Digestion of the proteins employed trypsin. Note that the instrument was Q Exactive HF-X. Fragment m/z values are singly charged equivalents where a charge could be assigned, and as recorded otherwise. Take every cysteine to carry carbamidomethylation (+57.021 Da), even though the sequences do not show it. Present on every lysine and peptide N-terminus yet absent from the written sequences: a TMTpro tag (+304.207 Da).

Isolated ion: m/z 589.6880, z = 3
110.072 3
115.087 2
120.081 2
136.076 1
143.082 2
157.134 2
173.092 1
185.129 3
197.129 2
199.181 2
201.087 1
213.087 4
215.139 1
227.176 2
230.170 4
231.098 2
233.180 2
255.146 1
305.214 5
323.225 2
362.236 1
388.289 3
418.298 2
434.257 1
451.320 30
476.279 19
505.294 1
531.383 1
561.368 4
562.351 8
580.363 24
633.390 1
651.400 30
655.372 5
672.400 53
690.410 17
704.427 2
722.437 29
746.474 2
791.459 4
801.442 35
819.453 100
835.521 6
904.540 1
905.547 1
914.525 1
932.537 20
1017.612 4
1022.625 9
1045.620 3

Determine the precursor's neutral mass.
1766.042 Da. Working: subtract the proton mass 1.00728 from the m/z, then multiply by 3.

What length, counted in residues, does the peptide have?
The peptide has 11 residues.

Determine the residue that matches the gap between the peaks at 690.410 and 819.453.
The peaks are 129.043 apart, matching glutamate (E) with residue mass 129.043.

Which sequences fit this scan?
#1 GNITEIIAAEK (99%)

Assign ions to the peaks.
819.453 b5, 672.400 b4-18, 801.442 b5-18, 451.320 y1, 651.400 y3, 722.437 y4, 580.363 y2, 932.537 b6, 476.279 b2, 690.410 b4, 562.351 y2-18, 835.521 y5, 305.214 whole tag, 791.459 a5, 561.368 a3, 213.087 internal TE-18, 185.129 internal IA, 1045.620 b7, 143.082 internal AA, 231.098 internal TE, 115.087 internal AA-28, 199.181 internal II-28, 197.129 internal IT-18, 157.134 internal IA-28, 227.176 internal II, 704.427 y4-18, 905.547 a6 iso1, 904.540 a6, 633.390 y3-18, 201.087 internal AE, 215.139 internal IT, 914.525 b6-18, 362.236 b1, 173.092 internal AE-28

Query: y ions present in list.
y1, y2, y3, y4 and y5.

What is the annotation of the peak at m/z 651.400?
It is y3 at m/z 651.400: the last 3 residues (AEK), charge 1+.